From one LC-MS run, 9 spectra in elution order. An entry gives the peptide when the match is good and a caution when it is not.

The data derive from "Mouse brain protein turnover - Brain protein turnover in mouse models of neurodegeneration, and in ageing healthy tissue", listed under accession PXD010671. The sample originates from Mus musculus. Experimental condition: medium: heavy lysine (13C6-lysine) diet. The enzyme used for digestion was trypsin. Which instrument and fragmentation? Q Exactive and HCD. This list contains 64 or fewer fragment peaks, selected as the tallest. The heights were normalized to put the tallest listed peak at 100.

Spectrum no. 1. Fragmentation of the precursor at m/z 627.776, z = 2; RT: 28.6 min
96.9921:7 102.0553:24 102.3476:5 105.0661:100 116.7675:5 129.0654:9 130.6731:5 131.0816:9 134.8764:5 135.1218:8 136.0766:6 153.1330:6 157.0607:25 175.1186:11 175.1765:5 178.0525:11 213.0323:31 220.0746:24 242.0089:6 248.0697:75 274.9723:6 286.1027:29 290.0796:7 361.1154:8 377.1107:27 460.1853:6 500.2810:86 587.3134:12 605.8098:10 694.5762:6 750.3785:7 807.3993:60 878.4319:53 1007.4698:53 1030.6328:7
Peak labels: [(153.1330, "y1"), (500.2810, "y4"), (587.3134, "y5"), (750.3785, "y6"), (807.3993, "y7"), (878.4319, "y8"), (1007.4698, "y9"), (248.0697, "b2"), (377.1107, "b3"), (135.1218, "y1-H2O"), (220.0746, "a2"), (129.0654, "internal AG"), (290.0796, "internal C[Carbamidomethyl]E"), (361.1154, "internal C[Carbamidomethyl]EA"), (102.0553, "imm(E)"), (136.0766, "imm(Y)")]
Assignment: SC[Carbamidomethyl]EAGYSPSYK[Label:13C(6)]
Confidence: high
Modifications: carbamidomethylation on C2 and a heavy SILAC label on K11
Formula: C47[13C]6H77N13O20S
Bonds covered: 7 of 10
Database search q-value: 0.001
Protein's organism: Mus musculus

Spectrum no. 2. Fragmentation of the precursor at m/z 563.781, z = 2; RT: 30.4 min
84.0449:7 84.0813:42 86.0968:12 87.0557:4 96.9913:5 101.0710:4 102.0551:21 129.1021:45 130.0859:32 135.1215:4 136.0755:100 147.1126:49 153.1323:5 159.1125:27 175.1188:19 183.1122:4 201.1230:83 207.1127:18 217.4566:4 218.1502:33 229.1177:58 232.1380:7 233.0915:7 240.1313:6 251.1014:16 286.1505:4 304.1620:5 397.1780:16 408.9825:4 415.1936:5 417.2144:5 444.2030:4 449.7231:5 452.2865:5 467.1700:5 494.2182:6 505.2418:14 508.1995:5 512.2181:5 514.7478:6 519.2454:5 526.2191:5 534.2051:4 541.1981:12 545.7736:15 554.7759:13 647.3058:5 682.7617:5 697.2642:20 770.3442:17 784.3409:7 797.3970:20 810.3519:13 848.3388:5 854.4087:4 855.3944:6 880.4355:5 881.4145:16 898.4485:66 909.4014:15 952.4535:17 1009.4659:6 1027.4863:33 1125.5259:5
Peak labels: [(147.1126, "y1"), (218.1502, "y2"), (797.3970, "y7"), (898.4485, "y8"), (449.7231, "y8++"), (1027.4863, "y9"), (229.1177, "b2"), (697.2642, "b6"), (810.3519, "b7"), (909.4014, "b8"), (129.1021, "y1-H2O"), (130.0859, "y1-NH3"), (880.4355, "y8-H2O"), (881.4145, "y8-NH3"), (1009.4659, "y9-H2O"), (505.2418, "y9-H2O++"), (201.1230, "a2"), (554.7759, "parent-H2O++"), (84.0449, "imm(E-H2O)"), (84.0813, "imm(K-NH3)"), (86.0968, "imm(L/I)"), (102.0551, "imm(E)")]
Assignment: VETTEDLVAK with a sodium ion in place of a proton (+21.982 Da) (unlocalised)
Confidence: fairly high
Protein's organism: Mus musculus

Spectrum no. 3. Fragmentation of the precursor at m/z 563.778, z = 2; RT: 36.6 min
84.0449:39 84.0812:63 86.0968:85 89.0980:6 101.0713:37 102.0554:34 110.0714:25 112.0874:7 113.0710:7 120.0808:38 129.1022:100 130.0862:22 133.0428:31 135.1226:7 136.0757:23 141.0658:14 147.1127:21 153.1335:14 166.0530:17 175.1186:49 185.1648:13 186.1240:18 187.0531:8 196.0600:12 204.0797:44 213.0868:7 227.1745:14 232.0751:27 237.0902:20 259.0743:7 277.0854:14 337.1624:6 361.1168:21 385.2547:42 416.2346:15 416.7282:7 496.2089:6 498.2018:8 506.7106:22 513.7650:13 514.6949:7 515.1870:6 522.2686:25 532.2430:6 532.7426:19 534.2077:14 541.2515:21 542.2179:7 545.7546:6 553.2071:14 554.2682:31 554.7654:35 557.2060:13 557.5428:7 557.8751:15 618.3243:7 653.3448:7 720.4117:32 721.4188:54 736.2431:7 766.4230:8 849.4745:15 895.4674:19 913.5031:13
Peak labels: [(153.1335, "y1"), (653.3448, "y5"), (766.4230, "y6"), (895.4674, "y7"), (232.0751, "b2"), (361.1168, "b3"), (135.1226, "y1-H2O"), (133.0428, "a1"), (204.0797, "a2"), (554.7654, "parent-H2O++"), (84.0449, "imm(E-H2O)"), (86.0968, "imm(L/I)"), (102.0554, "imm(E)")]
Assignment: C[Carbamidomethyl]AELEEELK[Label:13C(6)]
Confidence: very low

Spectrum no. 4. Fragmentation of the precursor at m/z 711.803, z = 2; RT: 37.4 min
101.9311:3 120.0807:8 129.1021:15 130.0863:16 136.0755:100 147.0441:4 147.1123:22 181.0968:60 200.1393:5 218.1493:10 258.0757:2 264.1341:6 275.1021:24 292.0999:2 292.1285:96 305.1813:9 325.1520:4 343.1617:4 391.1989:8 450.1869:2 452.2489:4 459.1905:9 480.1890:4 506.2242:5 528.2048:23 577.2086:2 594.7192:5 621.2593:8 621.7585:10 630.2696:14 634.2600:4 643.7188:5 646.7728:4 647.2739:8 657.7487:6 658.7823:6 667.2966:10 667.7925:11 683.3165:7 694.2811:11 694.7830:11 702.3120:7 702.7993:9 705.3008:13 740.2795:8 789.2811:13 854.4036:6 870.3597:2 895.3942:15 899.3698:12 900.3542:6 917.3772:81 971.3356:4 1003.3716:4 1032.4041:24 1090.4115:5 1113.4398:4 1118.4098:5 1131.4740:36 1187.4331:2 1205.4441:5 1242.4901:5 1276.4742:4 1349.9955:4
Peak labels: [(147.1123, "y1"), (218.1493, "y2"), (305.1813, "y3"), (452.2489, "y4"), (683.3165, "y6"), (917.3772, "y8"), (459.1905, "y8++"), (1032.4041, "y9"), (1131.4740, "y10"), (630.2696, "y11++"), (292.1285, "b2"), (391.1989, "b3"), (506.2242, "b4"), (740.2795, "b6"), (1118.4098, "b9"), (1205.4441, "b10"), (1276.4742, "b11"), (129.1021, "y1-H2O"), (130.0863, "y1-NH3"), (200.1393, "y2-H2O"), (899.3698, "y8-H2O"), (900.3542, "y8-NH3"), (450.1869, "y8-H2O++"), (1242.4901, "y11-NH3"), (621.2593, "y11-H2O++"), (621.7585, "y11-NH3++"), (275.1021, "b2-NH3"), (1187.4331, "b10-H2O"), (264.1341, "a2"), (702.7993, "parent-H2O++"), (343.1617, "internal QVD"), (120.0807, "imm(F)"), (136.0755, "imm(Y)")]
Assignment: YQVDPDAC[Carbamidomethyl]FSAK with a sodium ion in place of a proton (+21.982 Da) (unlocalised)
Confidence: fairly high
Protein's organism: Mus musculus

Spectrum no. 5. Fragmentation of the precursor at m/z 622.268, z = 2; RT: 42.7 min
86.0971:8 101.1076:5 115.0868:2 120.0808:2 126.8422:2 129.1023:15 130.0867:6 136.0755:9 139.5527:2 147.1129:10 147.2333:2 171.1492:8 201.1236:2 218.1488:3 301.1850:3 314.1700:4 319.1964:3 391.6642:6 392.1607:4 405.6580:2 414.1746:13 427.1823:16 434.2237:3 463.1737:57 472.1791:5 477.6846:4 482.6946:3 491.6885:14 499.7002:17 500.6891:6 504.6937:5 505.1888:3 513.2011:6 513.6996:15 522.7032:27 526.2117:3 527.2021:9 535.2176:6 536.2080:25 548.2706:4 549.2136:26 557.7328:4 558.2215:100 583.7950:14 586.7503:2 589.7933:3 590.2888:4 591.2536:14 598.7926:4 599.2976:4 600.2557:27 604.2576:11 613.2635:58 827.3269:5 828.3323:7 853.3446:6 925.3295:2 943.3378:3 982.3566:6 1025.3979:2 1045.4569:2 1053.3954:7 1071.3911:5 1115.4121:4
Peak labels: [(147.1129, "y1"), (218.1488, "y2"), (319.1964, "y3"), (472.1791, "y4"), (586.7503, "y10++"), (925.3295, "b8"), (129.1023, "y1-H2O"), (130.0867, "y1-NH3"), (201.1236, "y2-NH3"), (301.1850, "y3-H2O"), (115.0868, "a2"), (613.2635, "parent-H2O++"), (101.1076, "imm(K)"), (120.0808, "imm(F)"), (136.0755, "imm(Y)")]
Assignment: AAYFGVYDTAK and a calcium ion in place of two protons (+37.947 Da), position not fixed by the fragments
Confidence: medium

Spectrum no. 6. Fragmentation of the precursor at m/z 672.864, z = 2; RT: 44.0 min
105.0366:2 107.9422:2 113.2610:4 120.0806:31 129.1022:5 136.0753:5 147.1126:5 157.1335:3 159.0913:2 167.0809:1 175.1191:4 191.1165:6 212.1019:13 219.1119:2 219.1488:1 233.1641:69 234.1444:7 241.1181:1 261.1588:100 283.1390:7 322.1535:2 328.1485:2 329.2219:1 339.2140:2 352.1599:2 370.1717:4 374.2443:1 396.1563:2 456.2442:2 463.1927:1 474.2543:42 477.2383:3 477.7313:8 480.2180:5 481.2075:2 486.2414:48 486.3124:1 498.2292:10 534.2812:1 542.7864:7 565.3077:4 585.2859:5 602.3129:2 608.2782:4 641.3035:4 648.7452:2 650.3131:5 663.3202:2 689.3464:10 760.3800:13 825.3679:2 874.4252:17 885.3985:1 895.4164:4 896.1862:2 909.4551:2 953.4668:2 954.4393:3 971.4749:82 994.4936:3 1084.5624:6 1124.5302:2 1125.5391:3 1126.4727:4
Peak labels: [(147.1126, "y1"), (234.1444, "y2"), (474.2543, "y4"), (602.3129, "y5"), (689.3464, "y6"), (760.3800, "y7"), (874.4252, "y8"), (971.4749, "y9"), (486.2414, "y9++"), (1084.5624, "y10"), (542.7864, "y10++"), (261.1588, "b2"), (374.2443, "b3"), (129.1022, "y1-H2O"), (456.2442, "y4-H2O"), (585.2859, "y5-NH3"), (953.4668, "y9-H2O"), (477.2383, "y9-H2O++"), (477.7313, "y9-NH3++"), (233.1641, "a2"), (212.1019, "internal PN"), (241.1181, "internal PE[Methyl]"), (283.1390, "internal PNA"), (328.1485, "internal PE[Methyl]S"), (370.1717, "internal PNAS"), (498.2292, "internal PNASQ"), (120.0806, "imm(F)")]
Assignment: FLIPNASQPE[Methyl]SK
Confidence: fairly high
Modifications: methylation on E10
Formula: C61H97N15O19
Bonds covered: 9 of 11
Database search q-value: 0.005
Protein's organism: Mus musculus

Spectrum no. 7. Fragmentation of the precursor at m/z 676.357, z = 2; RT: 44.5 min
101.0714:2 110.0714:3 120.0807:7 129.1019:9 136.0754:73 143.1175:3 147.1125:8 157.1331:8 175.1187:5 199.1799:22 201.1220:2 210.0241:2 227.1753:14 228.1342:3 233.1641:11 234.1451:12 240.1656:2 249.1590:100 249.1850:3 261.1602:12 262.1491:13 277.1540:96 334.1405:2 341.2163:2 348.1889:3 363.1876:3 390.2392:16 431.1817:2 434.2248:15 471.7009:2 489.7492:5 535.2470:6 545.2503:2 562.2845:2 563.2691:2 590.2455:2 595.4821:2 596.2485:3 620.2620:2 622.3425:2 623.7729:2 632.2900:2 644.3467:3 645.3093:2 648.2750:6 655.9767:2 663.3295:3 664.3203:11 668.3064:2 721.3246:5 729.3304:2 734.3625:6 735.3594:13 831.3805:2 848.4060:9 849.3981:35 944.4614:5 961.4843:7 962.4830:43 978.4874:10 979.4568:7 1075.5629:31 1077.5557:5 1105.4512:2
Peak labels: [(147.1125, "y1"), (234.1451, "y2"), (363.1876, "y3"), (434.2248, "y4"), (562.2845, "y5"), (663.3295, "y6"), (734.3625, "y7"), (849.3981, "y8"), (962.4830, "y9"), (1075.5629, "y10"), (277.1540, "b2"), (390.2392, "b3"), (129.1019, "y1-H2O"), (545.2503, "y5-NH3"), (831.3805, "y8-H2O"), (944.4614, "y9-H2O"), (249.1590, "a2"), (199.1799, "internal LI-CO"), (227.1753, "internal LI"), (101.0714, "imm(Q)"), (136.0754, "imm(Y)")]
Assignment: YLILN[Deamidated]ATQAESK
Confidence: fairly high
Close rivals: YLILNATQ[Deamidated]AESK [very low]
Modifications: deamidation on N5
Formula: C60H98N14O21
Bonds covered: 10 of 11
Protein's organism: Mus musculus

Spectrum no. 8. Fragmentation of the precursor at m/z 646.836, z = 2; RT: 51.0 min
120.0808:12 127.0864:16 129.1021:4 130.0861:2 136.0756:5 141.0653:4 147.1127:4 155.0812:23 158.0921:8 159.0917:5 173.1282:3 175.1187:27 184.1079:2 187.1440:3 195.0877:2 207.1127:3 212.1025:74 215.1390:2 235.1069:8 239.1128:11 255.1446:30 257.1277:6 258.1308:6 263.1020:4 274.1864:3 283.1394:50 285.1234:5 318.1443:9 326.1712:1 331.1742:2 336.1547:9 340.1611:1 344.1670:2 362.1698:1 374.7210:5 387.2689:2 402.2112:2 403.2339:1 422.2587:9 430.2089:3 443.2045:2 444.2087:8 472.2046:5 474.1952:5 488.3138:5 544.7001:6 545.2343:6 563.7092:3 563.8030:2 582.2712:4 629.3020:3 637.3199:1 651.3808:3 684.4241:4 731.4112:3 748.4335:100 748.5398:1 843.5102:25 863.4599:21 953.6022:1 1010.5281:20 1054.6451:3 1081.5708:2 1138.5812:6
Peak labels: [(175.1187, "y1"), (274.1864, "y2"), (387.2689, "y3"), (488.3138, "y4"), (651.3808, "y5"), (748.4335, "y6"), (374.7210, "y6++"), (863.4599, "y7"), (1010.5281, "y8"), (1081.5708, "y9"), (1138.5812, "y10"), (155.0812, "b2"), (212.1025, "b3"), (283.1394, "b4"), (430.2089, "b5"), (545.2343, "b6"), (158.0921, "y1-NH3"), (731.4112, "y6-NH3"), (127.0864, "a2"), (184.1079, "a3"), (255.1446, "a4"), (402.2112, "a5"), (187.1440, "internal TL-CO"), (215.1390, "internal TL"), (235.1069, "internal FD-CO"), (263.1020, "internal FD"), (362.1698, "internal PYT"), (120.0808, "imm(F)"), (136.0756, "imm(Y)")]
Assignment: [Delta:H(2)C(2)]-AGGAFDPYTLVR
Confidence: fairly high
Modifications: an acetaldehyde adduct on the N-terminus
Bonds covered: 10 of 11
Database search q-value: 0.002
Protein's organism: Mus musculus

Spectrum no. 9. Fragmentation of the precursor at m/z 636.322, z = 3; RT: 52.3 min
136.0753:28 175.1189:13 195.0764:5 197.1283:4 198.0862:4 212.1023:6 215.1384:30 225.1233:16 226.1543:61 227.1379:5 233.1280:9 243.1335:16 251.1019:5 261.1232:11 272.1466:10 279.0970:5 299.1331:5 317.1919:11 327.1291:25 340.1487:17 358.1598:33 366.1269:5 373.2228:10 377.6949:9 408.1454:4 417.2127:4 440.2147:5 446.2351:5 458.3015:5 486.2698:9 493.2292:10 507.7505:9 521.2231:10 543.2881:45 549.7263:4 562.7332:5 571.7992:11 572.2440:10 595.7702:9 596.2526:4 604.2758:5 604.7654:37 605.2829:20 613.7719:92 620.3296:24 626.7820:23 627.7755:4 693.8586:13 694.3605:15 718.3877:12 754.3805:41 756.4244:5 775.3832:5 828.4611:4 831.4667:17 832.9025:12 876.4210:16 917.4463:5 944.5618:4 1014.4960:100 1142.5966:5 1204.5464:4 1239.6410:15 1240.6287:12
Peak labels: [(175.1189, "y1"), (317.1919, "y3"), (446.2351, "y4"), (543.2881, "y5"), (272.1466, "y5++"), (754.3805, "y7"), (377.6949, "y7++"), (917.4463, "y8"), (1014.4960, "y9"), (507.7505, "y9++"), (1142.5966, "y10"), (571.7992, "y10++"), (1239.6410, "y11"), (620.3296, "y11++"), (693.8586, "y12++"), (775.3832, "y13++"), (832.9025, "y14++"), (876.4210, "y15++"), (243.1335, "b2"), (358.1598, "b3"), (521.2231, "b4"), (225.1233, "b2-H2O"), (340.1487, "b3-H2O"), (215.1384, "a2"), (493.2292, "a4"), (212.1023, "internal PN"), (226.1543, "internal PK"), (233.1280, "internal PY-CO"), (251.1019, "internal DY-CO"), (261.1232, "internal PY"), (279.0970, "internal DY"), (366.1269, "internal SDY"), (373.2228, "internal FPK"), (486.2698, "internal PKPY"), (136.0753, "imm(Y)"), (694.3605, "y12++ isotope")]
Assignment: [Acetyl]-LSDYFPKPYPNPEAAR
Confidence: medium